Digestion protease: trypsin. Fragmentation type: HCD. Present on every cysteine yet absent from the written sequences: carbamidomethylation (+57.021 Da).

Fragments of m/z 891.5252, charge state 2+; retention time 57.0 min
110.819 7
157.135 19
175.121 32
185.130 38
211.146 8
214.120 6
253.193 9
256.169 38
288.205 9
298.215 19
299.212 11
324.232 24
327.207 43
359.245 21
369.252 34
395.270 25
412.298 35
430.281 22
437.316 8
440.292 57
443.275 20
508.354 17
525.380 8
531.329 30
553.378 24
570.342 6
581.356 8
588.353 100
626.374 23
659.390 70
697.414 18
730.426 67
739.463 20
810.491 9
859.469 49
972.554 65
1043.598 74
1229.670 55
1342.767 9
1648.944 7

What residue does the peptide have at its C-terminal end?
R, arginine.

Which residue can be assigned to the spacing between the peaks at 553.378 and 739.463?
The residue mass of tryptophan (W) is 186.079, which matches the gap of 186.085.

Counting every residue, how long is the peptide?
The peptide is 18 residues long.

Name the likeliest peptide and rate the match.
ALLAALWALEAAGTAALR (99%)

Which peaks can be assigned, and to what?
* 157.135 = a2
* 175.121 = y1
* 185.130 = b2
* 256.169 = int. LAA
* 288.205 = y2
* 298.215 = b3
* 359.245 = y3
* 369.252 = b4
* 412.298 = a5
* 430.281 = y4
* 440.292 = b5
* 525.380 = a6
* 531.329 = y5
* 553.378 = b6
* 570.342 = y6-H2O
* 588.353 = y6
* 659.390 = y7
* 730.426 = y8
* 739.463 = b7
* 810.491 = b8
* 859.469 = y9
* 972.554 = y10
* 1043.598 = y11
* 1229.670 = y12
* 1342.767 = y13

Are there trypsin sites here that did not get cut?
No.